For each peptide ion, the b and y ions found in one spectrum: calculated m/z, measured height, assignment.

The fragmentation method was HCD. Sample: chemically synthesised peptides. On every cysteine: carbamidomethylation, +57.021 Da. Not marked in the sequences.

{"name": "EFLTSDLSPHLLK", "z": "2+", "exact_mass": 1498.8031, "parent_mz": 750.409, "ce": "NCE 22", "MZ": [147.1128, 260.1969, 277.1183, 373.2809, 390.2024, 491.2500, 505.2875, 510.3398, 555.8113, 578.2820, 607.3926, 612.3533, 677.3561, 685.8876, 693.3090, 694.4246, 806.3931, 807.5087, 893.4251, 922.5356, 1009.5677, 1110.6154, 1127.5367, 1223.6995, 1240.6208, 1353.7048], "y": [14, 18, 60, 10, 31, 22, 4, 3, 19, 4, 51, 70, 3, 12, 12, 55, 12, 30, 10, 38, 79, 100, 6, 33, 12, 15], "ion": ["y1", "y2", "b2", "y3", "b3", "b4", "y9^2", "y4", "y10^2", "b5", "y5", "y11^2", "b12^2", "y12^2", "b6", "y6", "b7", "y7", "b8", "y8", "y9", "y10", "b10", "y11", "b11", "b12"]}

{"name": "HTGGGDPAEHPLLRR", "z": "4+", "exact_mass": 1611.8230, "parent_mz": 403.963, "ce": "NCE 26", "MZ": [175.1190, 239.1139, 311.6326, 327.7241, 331.1980, 353.1568, 363.5490, 396.2536, 401.8913, 410.1783, 411.6725, 460.7749, 496.2934, 525.2052, 544.8198, 622.2579, 654.4410, 659.3547, 687.8655, 693.2951], "y": [7, 14, 4, 15, 1, 3, 100, 28, 2, 16, 1, 36, 52, 53, 53, 1, 4, 3, 1, 2], "ion": ["y1", "b2", "b7^2", "y5^2", "y8^3", "b4", "y9^3", "y6^2", "y10^3", "b5", "b9^2", "y7^2", "y8^2", "b6", "y9^2", "b7", "y5", "y12^2", "y13^2", "b8"]}

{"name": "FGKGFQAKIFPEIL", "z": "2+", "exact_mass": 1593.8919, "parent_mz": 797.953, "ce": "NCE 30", "MZ": [132.1019, 205.0972, 245.1860, 333.1921, 374.2286, 390.2136, 471.2813, 489.2820, 537.2820, 562.8162, 611.3426, 618.3497, 665.3406, 675.8639, 695.9083, 732.4059, 736.3777, 859.5287, 864.4727, 930.5659, 977.5567, 1058.6245, 1124.6251, 1205.6929, 1262.7144, 1350.7205, 1463.8046], "y": [11, 9, 64, 23, 5, 21, 100, 6, 24, 23, 11, 28, 23, 82, 12, 62, 24, 11, 19, 9, 47, 8, 97, 6, 13, 19, 3], "ion": ["y1", "b2", "y2", "b3", "y3", "b4", "y4", "b9^2", "b5", "b10^2", "b11^2", "y5", "b6", "b12^2", "y12^2", "b13^2", "b7", "y7", "b8", "y8", "b9", "y9", "b10", "y10", "y11", "b12", "b13"]}

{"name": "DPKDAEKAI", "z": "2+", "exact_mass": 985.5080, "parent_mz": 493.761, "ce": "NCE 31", "MZ": [132.1019, 203.1390, 213.0870, 331.2340, 341.1819, 387.7214, 428.2140, 436.2478, 456.2089, 460.2766, 527.2460, 531.3137, 646.3406, 656.2886, 774.4356, 784.3835, 855.4207], "y": [9, 13, 2, 5, 6, 10, 5, 100, 2, 2, 2, 4, 19, 8, 10, 3, 1], "ion": ["y1", "y2", "b2", "y3", "b3", "y7^2", "b8^2", "y8^2", "b4", "y4", "b5", "y5", "y6", "b6", "y7", "b7", "b8"]}